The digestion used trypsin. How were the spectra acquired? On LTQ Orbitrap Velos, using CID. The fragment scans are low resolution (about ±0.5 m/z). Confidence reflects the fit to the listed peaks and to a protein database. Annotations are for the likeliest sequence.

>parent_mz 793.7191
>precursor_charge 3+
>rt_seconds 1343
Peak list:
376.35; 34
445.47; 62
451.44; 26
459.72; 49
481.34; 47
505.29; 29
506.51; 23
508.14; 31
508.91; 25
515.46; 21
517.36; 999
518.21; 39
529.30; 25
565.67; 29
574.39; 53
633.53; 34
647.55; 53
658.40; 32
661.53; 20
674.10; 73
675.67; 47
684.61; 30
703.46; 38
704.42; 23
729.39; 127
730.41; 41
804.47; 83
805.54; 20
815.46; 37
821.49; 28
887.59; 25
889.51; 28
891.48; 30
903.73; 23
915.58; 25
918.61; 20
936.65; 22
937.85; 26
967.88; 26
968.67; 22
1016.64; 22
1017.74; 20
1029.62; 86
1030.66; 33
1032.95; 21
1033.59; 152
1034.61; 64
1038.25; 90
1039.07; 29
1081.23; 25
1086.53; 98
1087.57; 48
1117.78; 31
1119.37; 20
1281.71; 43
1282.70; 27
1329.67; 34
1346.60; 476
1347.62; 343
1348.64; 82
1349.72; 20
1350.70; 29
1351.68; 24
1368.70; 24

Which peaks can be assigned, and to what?
445.47 y4 | 574.39 y5 | 703.46 y6 | 804.47 y7 | 1029.62 y9 | 515.46 y9^2+ | 1086.53 y10 | 1346.60 y12 | 674.10 y12^2+ | 376.35 b1 | 505.29 b2 | 661.53 b3 | 918.61 b5 | 1033.59 b6 | 517.36 b6^2+ | 1350.70 b9 | 633.53 a3 | 805.54 y7 iso1 | 1030.66 y9 iso1 | 1034.61 b6 iso1 | 1087.57 y10 iso1 | 1347.62 y12 iso1 | 1351.68 b9 iso1

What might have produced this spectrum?
* (itraq8)-AERQEDPYGPQTEEVNGR | 0.99

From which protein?
NF-kappa-B-repressing factor (Nkrf, A0A0U1RRZ3, Rattus norvegicus), residues 165 to 182; number of other genes with the same peptide: 1.